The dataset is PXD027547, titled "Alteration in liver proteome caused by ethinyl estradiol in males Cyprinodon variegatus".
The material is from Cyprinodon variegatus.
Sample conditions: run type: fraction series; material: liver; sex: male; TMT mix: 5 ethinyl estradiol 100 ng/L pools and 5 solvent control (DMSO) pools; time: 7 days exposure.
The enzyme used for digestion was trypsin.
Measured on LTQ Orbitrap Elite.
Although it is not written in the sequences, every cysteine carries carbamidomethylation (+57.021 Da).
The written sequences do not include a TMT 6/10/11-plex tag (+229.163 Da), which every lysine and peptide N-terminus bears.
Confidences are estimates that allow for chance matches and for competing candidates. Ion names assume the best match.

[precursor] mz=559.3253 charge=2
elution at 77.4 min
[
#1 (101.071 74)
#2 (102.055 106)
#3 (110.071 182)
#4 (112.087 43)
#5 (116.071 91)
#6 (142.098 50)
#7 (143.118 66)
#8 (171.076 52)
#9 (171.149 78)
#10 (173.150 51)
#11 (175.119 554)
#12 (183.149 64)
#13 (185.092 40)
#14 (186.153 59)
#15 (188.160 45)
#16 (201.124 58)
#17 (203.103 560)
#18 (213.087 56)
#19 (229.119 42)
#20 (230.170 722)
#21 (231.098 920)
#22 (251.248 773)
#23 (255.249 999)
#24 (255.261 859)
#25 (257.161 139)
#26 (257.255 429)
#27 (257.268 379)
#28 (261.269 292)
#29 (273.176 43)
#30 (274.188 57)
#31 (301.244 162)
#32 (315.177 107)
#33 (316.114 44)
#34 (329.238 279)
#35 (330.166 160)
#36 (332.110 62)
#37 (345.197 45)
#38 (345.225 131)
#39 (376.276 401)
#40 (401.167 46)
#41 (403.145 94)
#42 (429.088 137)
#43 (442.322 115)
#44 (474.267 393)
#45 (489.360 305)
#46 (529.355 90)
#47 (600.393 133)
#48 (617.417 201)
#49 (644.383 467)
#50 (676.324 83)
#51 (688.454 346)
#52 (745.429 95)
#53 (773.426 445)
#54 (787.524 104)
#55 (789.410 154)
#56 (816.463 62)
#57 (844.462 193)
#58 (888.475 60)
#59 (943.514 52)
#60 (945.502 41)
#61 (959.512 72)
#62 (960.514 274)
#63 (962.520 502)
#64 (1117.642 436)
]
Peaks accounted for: {"imm(E)": 102.06, "imm(R-NH3)": 112.09, "y1": 175.12, "tag ion": 230.17, "y2-NH3": 257.16, "y2": 274.19, "a1": 301.24, "internal-DEA": 316.11, "b1": 329.24, "internal-SDE": 332.11, "y3": 345.23, "internal-SDEA": 403.15, "b2": 442.32, "y4": 474.27, "b3": 529.36, "b4": 644.38, "y6": 676.32, "a5": 745.43, "b5": 773.43, "y7": 789.41, "a6": 816.46, "b6": 844.46, "p": 1117.64}
Assignment: VLSDEAVR (confident)
Theoretical neutral mass: 1116.6342 Da | Mass error: +1.7 ppm | Matched intensity: 35% | Backbone bonds with an ion: 7 of 7 | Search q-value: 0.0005 | Precursor neutral mass: 1116.636 Da | Order taken from the database: none